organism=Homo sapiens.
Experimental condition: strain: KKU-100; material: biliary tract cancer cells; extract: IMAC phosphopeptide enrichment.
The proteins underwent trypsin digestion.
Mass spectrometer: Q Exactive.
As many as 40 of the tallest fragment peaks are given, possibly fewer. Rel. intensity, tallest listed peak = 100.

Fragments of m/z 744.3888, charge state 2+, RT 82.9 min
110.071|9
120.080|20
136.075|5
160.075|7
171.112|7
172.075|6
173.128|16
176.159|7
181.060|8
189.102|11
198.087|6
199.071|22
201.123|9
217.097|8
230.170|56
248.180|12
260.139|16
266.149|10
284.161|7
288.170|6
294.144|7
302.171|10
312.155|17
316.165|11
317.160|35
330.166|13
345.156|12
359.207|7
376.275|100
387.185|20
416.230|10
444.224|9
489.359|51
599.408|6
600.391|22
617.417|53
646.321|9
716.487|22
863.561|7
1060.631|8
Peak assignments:
y1+ +K[TMT6plex]: 376.275
y2+ +I: 489.359
y3+ +Q: 617.417
y4+ +V: 716.487
y5+ +F: 863.561
b3+ +[Acetyl]-SSL: 330.166
b4+ +G: 387.185
y3-H2O+: 599.408
y3-NH3+: 600.391
y8-H3PO4+: 1060.631
b2-H2O+: 199.071
b3-H2O+: 312.155
a3+: 302.171
int LG: 171.112
int SL-CO: 173.128
int SL: 201.123
immonium F: 120.080
cleaved tag: 230.170
Putative peptide: [Acetyl]-SSLGAS[Phospho]FVQIK[TMT6plex], probability 99%
Precursor error: -0.3 ppm; Intensity explained: 68%; Bond coverage: 7 of 10; Protein match: Mitogen-activated protein kinase kinase kinase 20 (MAP3K20, Q9NYL2); Neutral mass: 1486.763 Da; Order not fixed by the main ion series: S1-L3, A5-S6